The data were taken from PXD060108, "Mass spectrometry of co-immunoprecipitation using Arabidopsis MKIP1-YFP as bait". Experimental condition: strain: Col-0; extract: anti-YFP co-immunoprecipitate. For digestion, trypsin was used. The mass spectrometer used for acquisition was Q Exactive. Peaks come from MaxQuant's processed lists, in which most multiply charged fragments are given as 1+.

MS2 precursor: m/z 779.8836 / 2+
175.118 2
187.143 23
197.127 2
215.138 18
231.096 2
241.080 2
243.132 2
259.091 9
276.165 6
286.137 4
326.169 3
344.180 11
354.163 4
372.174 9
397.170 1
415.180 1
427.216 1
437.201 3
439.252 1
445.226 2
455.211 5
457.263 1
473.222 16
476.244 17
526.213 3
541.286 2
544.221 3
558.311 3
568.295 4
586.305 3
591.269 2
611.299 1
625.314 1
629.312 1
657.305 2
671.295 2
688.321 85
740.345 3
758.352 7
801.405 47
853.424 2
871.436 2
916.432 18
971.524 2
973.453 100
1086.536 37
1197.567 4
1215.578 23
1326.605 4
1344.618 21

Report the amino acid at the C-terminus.
R = arginine.

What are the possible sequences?
* TLEELGDIPDAETR (prob. 99%)

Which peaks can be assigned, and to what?
m/z 175.118: y1
m/z 187.143: a2
m/z 197.127: b2-H2O
m/z 215.138: b2
m/z 231.096: int ET
m/z 241.080: int EE-H2O
m/z 243.132: int LE
m/z 259.091: int EE
m/z 276.165: y2
m/z 286.137: int LGD
m/z 326.169: b3-H2O
m/z 344.180: b3
m/z 354.163: int LEE-H2O
m/z 372.174: int LEE
m/z 415.180: int ELGD
m/z 445.226: a4
m/z 455.211: b4-H2O
m/z 473.222: b4
m/z 476.244: y4
m/z 558.311: a5
m/z 568.295: b5-H2O
m/z 586.305: b5
m/z 591.269: y5
m/z 625.314: b6-H2O
m/z 671.295: y6-NH3
m/z 688.321: y6
m/z 740.345: b7-H2O
m/z 758.352: b7
m/z 801.405: y7
m/z 853.424: b8-H2O
m/z 871.436: b8
m/z 916.432: y8
m/z 973.453: y9
m/z 1086.536: y10
m/z 1197.567: y11-H2O
m/z 1215.578: y11
m/z 1326.605: y12-H2O
m/z 1344.618: y12

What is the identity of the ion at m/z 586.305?
m/z 586.305 is due to b5, that is, the first 5 residues (TLEEL), charge 1+.

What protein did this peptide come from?
1,4-alpha-glucan-branching enzyme 3, chloroplastic/amyloplastic (SBE3, D2WL32), residues 250 to 263; the same sequence is also encoded elsewhere (other genes: 3).

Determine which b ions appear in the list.
b2, b3, b4, b5, b7 and b8.